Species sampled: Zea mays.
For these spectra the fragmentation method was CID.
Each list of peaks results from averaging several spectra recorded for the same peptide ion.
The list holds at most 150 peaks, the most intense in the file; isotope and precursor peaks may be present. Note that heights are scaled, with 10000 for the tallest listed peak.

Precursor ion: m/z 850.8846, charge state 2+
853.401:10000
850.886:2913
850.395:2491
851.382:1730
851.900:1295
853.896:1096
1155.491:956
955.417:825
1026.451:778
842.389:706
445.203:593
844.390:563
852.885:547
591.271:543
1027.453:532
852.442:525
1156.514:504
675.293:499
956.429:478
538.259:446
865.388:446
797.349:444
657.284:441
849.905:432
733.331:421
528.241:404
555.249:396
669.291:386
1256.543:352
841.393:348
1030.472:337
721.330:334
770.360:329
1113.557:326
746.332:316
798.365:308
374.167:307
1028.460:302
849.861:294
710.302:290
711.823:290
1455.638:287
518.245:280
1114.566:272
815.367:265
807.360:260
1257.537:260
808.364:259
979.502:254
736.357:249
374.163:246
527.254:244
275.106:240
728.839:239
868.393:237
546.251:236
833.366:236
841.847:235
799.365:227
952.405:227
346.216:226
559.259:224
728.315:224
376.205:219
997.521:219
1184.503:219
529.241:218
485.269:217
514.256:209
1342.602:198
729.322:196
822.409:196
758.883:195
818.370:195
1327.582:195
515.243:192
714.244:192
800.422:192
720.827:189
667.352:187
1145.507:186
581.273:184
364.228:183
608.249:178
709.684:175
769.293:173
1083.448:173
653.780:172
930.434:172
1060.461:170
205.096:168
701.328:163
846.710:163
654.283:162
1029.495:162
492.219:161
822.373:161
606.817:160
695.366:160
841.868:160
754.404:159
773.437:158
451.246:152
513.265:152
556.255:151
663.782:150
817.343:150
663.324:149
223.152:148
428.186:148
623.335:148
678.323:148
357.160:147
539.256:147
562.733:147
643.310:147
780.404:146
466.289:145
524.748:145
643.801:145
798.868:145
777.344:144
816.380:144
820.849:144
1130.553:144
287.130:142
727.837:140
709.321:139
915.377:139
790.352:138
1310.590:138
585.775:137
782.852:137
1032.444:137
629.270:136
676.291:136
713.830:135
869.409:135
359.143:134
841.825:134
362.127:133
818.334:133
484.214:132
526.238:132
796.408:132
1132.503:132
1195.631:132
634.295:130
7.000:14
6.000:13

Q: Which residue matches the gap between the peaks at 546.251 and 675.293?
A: Delta = 129.042; match: glutamate (E) (residue mass 129.043).

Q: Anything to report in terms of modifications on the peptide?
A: The answer is no.

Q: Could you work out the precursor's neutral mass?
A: Applying (m/z − 1.00728) × 2 yields 1699.755 Da.

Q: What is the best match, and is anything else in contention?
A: EMLATEASAQMYAER (0.99)

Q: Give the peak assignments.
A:
- 538.259: y4
- 669.291: y5
- 797.349: y6
- 868.393: y7
- 955.417: y8
- 1026.451: y9
- 1155.491: y10
- 1256.543: y11
- 1327.582: y12
- 720.827: y13++
- 374.167: b3
- 445.203: b4
- 546.251: b5
- 675.293: b6
- 746.332: b7
- 833.366: b8
- 1032.444: b10
- 287.130: y2-NH3
- 711.823: y13-H2O++
- 777.344: y14-H2O++
- 528.241: b5-H2O
- 657.284: b6-H2O
- 728.315: b7-H2O
- 815.367: b8-H2O
- 841.868: precursor-H2O++
- 529.241: b5-H2O isotope
- 539.256: y4 isotope
- 676.291: b6 isotope
- 729.322: b7-H2O isotope
- 798.365: y6 isotope
- 799.365: y6 2nd isotope
- 816.380: b8-H2O isotope
- 869.409: y7 isotope
- 956.429: y8 isotope
- 1027.453: y9 isotope
- 1028.460: y9 2nd isotope
- 1257.537: y11 isotope

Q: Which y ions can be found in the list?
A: y4, y5, y6, y7, y8, y9, y10, y11, y12 and y13.

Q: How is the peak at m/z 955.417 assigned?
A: Peak m/z 955.417 -> y8: the last 8 residues (SAQMYAER), charge 1+.

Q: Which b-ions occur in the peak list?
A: b3, b4, b5, b6, b7, b8 and b10.